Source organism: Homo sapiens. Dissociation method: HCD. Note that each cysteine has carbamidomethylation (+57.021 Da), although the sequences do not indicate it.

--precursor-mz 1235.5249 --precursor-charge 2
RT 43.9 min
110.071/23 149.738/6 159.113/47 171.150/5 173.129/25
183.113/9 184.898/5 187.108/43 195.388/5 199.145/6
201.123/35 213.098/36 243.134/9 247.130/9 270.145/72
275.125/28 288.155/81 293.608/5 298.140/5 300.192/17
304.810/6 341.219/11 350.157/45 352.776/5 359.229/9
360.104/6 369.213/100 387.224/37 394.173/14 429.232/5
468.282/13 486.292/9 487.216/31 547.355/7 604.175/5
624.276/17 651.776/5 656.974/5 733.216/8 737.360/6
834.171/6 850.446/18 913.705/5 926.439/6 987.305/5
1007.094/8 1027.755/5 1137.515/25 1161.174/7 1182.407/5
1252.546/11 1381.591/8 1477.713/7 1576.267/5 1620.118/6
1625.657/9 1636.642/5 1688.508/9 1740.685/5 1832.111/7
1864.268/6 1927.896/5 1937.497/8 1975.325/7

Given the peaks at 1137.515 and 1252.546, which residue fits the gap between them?
Subtraction gives 115.031, which matches the residue mass of aspartate (D) (115.027).

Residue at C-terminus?
It is glycine (G).

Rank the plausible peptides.
SVTVVEDDEDEDGDDLLHHHHG
Match confidence: 99%

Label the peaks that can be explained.
213.10 y2, 350.16 y3, 487.22 y4, 624.28 y5, 737.36 y6, 850.45 y7, 1137.52 y10, 1252.55 y11, 1381.59 y12, 1625.66 y14, 1740.69 y15, 187.11 b2, 288.16 b3, 387.22 b4, 486.29 b5, 270.15 b3-H2O, 369.21 b4-H2O, 468.28 b5-H2O, 159.11 a2, 359.23 a4, 171.15 internal VV-CO, 173.13 internal VT-CO, 183.11 internal VT-H2O, 199.15 internal VV, 201.12 internal VT, 247.13 internal HH-CO, 275.13 internal HH, 300.19 internal VTV, 360.10 internal EDD, 429.23 internal TVVE, 110.07 Imm-H

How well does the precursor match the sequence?
By calculation the m/z is 1235.5231, which means an error of +1.5 ppm.

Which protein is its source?
Prelamin-A/C (LMNA, P02545), residues 546 to 567.